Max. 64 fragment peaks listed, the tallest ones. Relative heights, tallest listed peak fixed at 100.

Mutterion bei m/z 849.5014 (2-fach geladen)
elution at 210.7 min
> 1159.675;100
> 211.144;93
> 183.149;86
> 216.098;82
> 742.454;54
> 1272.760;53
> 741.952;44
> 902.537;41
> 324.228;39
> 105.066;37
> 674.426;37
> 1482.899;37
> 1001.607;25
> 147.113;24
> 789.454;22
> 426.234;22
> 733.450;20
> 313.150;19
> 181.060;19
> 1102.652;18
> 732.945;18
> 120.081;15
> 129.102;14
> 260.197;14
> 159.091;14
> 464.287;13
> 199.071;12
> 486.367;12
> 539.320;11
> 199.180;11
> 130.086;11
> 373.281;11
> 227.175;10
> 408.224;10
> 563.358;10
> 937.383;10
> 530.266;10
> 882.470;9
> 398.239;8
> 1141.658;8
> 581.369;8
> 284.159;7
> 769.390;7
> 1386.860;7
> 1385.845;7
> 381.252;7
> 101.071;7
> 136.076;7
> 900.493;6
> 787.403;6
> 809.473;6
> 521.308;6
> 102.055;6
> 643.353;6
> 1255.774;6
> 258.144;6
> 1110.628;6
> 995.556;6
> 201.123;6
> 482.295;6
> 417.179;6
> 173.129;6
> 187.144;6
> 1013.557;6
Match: SQPLLGTVIDGMLLLK
Posterior probability: 99%
PTMs: none; Elemental formula: C77H136N18O22S; Monoisotopic mass: 1696.9797 Da; Precursor error: +5.0 ppm; Source protein: Liver carboxylesterase 1 (CES1, P23141); Position in protein: 315-330; Taxon: Homo sapiens; Neutral mass: 1696.988 Da
Fragment matches:
m/z 147.113: y1+ +K
m/z 260.197: y2+ +L
m/z 373.281: y3+ +L
m/z 486.367: y4+ +L
m/z 674.426: y6+ +GM
m/z 789.454: y7+ +D
m/z 902.537: y8+ +I
m/z 1001.607: y9+ +V
m/z 1102.652: y10+ +T
m/z 1159.675: y11+ +G
m/z 1272.760: y12+ +L
m/z 1385.845: y13+ +L
m/z 1482.899: y14+ +P
m/z 741.952: y14++
m/z 216.098: b2+ +SQ
m/z 313.150: b3+ +P
m/z 426.234: b4+ +L
m/z 539.320: b5+ +L
m/z 129.102: y1-H2O+
m/z 130.086: y1-NH3+
m/z 1141.658: y11-H2O+
m/z 732.945: y14-H2O++
m/z 199.071: b2-NH3+
m/z 408.224: b4-H2O+
m/z 521.308: b5-H2O+
m/z 398.239: a4+
m/z 173.129: TV-CO internal
m/z 183.149: PL-CO internal
m/z 199.180: LL-CO internal
m/z 201.123: TV internal
m/z 211.144: PL internal
m/z 227.175: LL internal
m/z 258.144: GTV internal
m/z 324.228: PLL internal
m/z 381.252: PLLG internal
m/z 417.179: IDGM internal
m/z 482.295: PLLGT internal
m/z 581.369: PLLGTV internal
m/z 101.071: Imm-Q
m/z 733.450: y14-H2O++ 13C
m/z 742.454: y14++ 13C
m/z 1386.860: y13+ 13C

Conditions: The biological material was derived from Homo sapiens. Conditions of this sample: method: Q Exactive, LC-MS/MS. Which fragmentation method? HCD.